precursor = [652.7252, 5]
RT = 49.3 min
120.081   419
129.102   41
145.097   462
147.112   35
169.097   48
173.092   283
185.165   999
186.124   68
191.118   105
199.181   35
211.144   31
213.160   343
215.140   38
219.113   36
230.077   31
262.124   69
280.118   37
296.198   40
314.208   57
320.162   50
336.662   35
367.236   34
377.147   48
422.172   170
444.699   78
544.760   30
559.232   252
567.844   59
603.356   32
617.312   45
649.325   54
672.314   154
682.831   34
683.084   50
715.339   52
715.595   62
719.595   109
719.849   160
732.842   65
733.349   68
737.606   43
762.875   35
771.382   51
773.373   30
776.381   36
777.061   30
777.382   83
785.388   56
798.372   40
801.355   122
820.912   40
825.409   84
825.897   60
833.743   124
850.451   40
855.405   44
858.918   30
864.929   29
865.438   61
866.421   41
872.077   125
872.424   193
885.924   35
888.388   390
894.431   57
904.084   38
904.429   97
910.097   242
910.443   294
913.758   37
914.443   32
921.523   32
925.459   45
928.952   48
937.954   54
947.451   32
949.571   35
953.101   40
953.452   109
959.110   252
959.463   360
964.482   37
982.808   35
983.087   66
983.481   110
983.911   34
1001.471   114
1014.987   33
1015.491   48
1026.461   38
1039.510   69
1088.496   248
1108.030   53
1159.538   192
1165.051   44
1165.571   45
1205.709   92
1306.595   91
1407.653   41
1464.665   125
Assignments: y1 +K at 147.112; y3 +C[Carbamidomethyl]D at 422.172; y4 +H at 559.232; y4++ at 280.118; y5 +L at 672.314; y5++ at 336.662; y6 +E at 801.355; y7 +S at 888.388; y7++ at 444.699; y8 +L at 1001.471; y9 +S at 1088.496; y9++ at 544.760; y10 +A at 1159.538; y11 +F at 1306.595; y12 +T at 1407.653; y13 +G at 1464.665; y13++ at 732.842; y14++ +K[Carbamidomethyl] at 825.409; y16++ +SL at 925.459; y16+++ at 617.312; y18++ +LD at 1039.510; y19++ +H at 1108.030; y20++ +N at 1165.051; y20+++ at 777.061; y22+++ +GL at 833.743; y23+++ +D at 872.077; y24+++ +N at 910.097; y25+++ +F at 959.110; y26+++ +A at 982.808; b2 +VI at 213.160; b3 +T at 314.208; y1-H2O at 129.102; y8-H2O at 983.481; b3-H2O at 296.198; b4-H2O at 367.236; b11-NH3 at 1165.571; a2 at 185.165; parent-NH3^5 at 649.325; int. TA-CO at 145.097; int. TA at 173.092; int. AF-CO at 191.118; int. IT at 215.140; int. AF at 219.113; int. ND at 230.077; int. TAF at 320.162; int. FND at 377.147; Imm-F at 120.081; y13++ isotope at 733.349
Putative IDs: {"VITAFNDGLNHLDSLK[Carbamidomethyl]GTFASLSELHC[Carbamidomethyl]DK": 0.75, "something unlisted": 0.25}

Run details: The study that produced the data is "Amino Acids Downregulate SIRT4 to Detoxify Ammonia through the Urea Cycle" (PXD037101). Sample from Mus musculus. Sample conditions: material: liver; extract: carbamyl-lysine peptide immunoenrichment. The protease here was trypsin. The instrument was Orbitrap Fusion Lumos, and the fragmentation method was HCD.